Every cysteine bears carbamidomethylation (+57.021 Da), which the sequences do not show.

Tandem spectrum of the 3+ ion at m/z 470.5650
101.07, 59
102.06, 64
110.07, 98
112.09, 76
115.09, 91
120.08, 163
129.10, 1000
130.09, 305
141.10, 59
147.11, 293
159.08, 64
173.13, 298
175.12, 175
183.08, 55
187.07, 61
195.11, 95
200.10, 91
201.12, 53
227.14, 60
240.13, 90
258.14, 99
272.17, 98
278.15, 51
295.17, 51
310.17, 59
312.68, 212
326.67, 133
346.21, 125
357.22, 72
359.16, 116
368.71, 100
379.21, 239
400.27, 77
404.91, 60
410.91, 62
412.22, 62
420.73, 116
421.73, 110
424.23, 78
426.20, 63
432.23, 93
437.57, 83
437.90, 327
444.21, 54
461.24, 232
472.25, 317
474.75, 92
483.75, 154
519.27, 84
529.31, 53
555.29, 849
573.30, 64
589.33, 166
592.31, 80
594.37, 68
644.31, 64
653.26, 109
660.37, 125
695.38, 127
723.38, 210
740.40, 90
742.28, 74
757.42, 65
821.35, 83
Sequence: none found
Observed mass: 1408.673 Da

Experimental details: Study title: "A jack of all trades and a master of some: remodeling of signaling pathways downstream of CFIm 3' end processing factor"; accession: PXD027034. Sample source (organism): Homo sapiens. The sample: material: cultured cells (cell line). Instrument | Q Exactive HF.